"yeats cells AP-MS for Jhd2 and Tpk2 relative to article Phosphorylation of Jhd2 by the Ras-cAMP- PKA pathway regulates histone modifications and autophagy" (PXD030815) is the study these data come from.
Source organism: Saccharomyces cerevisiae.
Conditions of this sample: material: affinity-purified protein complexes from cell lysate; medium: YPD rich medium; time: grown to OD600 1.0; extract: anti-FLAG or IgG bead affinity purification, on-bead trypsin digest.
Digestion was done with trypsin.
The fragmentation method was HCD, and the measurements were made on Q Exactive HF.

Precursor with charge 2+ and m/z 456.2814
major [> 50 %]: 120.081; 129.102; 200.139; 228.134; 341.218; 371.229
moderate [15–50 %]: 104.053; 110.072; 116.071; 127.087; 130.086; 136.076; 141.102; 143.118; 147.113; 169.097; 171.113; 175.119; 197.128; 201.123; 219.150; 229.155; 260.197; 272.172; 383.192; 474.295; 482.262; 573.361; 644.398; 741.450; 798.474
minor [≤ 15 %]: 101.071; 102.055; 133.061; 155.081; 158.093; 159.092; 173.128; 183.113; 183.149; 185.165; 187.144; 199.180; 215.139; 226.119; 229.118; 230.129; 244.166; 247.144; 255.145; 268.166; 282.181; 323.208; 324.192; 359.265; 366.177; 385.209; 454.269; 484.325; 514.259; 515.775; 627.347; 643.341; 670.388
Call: LGPAVDVLK, probability 99%
Mods: none; Theoretical neutral mass: 910.5488 Da; Source protein: cAMP-dependent protein kinase regulatory subunit (BCY1, P07278); Position in protein: 401-409; Specificity: one end was not made by the enzyme
Identified fragments: 371.23 is y(7)^2, 129.10 is y(1)-H2O, 147.11 is y(1), 644.40 is y(6), 798.47 is y(8), 573.36 is y(5), 130.09 is y(1)-NH3, 383.19 is int(PAVD), 260.20 is y(2), 171.11 is b(2), 143.12 is a(2), 741.45 is y(7), 474.30 is y(4), 482.26 is int(PAVDV), 359.27 is y(3), 226.12 is int(GPA), 268.17 is b(3), 385.21 is int(AVDV)